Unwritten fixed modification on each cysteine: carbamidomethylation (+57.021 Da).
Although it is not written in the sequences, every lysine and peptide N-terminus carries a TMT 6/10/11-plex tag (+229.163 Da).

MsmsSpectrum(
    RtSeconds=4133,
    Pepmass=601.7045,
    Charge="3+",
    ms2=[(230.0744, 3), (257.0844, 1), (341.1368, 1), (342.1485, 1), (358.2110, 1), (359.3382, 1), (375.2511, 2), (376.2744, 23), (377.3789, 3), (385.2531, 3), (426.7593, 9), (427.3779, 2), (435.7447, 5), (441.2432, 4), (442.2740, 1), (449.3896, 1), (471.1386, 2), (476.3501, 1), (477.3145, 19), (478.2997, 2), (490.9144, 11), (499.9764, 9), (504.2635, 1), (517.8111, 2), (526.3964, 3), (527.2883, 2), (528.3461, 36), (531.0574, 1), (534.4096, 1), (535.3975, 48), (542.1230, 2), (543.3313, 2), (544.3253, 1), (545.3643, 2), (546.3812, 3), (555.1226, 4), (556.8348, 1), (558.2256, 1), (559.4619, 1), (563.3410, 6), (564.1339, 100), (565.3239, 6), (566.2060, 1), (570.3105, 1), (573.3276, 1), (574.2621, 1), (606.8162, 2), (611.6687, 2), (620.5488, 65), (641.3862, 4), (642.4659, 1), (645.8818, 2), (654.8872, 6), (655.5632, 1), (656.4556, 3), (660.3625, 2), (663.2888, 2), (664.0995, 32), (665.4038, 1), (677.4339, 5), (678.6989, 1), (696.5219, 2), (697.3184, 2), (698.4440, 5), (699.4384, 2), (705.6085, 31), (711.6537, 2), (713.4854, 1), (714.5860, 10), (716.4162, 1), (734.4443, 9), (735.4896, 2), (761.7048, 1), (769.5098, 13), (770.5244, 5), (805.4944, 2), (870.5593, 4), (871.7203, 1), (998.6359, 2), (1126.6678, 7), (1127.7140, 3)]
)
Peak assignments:
- 376.27: y1 +K
- 477.31: y2 +T
- 677.43: y4 +IS
- 734.44: y5 +G
- 805.49: y6 +A
- 517.81: y8 2+ +TQ
- 543.33: b3 +VVD
- 769.51: b5 +LL
- 870.56: b6 +T
- 998.64: b7 +Q
- 1126.67: b9 +AG
- 565.32: y9-H2O 2+
- 544.33: b3 M+1
- 770.52: b5 M+1
Candidates: {"VVDLLTQAGISTK": "99%"}
Chemical formula: C75[13C]8H145N17[15N]2O24
Calculated mass: 1802.0919 Da
Matched intensity: 17%
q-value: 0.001
Species: Pelagomonas calceolata
Precursor neutral mass: 1802.092 Da
Stretches of unproven order: V1-D3, I10-S11

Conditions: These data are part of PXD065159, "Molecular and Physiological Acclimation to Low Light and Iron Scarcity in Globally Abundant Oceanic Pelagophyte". Sample: Pelagomonas calceolata. Protease: trypsin. Spectra were recorded on LTQ Orbitrap Velos using CID fragmentation.